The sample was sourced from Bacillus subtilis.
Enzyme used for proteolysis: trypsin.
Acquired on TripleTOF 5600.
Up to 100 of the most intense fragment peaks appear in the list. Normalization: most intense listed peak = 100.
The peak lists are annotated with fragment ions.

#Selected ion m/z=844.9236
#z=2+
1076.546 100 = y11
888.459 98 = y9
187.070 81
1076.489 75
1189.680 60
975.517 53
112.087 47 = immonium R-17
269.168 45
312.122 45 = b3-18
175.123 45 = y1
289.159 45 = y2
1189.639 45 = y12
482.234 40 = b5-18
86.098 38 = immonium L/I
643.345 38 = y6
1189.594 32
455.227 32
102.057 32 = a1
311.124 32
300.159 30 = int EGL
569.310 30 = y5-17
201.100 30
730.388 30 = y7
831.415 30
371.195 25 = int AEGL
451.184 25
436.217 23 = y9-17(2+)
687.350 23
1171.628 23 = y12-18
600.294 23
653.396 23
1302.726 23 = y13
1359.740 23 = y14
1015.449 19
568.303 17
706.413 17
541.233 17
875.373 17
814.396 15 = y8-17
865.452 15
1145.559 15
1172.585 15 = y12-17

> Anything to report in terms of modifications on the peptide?
No.

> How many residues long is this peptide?
Number of residues: 17.

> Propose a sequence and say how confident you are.
1. EAEGLLTSGTSGPSINR (99%)

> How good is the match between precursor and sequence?
The deviation from the calculated m/z of 844.9261 is -3.0 ppm.

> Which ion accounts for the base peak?
The annotation at m/z 1076.546 is y11, which stands for the last 11 residues (TSGTSGPSINR), charge 1+.

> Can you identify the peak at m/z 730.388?
m/z 730.388, ion y7, the last 7 residues (SGPSINR), charge 1+.

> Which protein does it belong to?
Probable 2-ketogluconate reductase (yvcT, O32264), residues 45 to 61.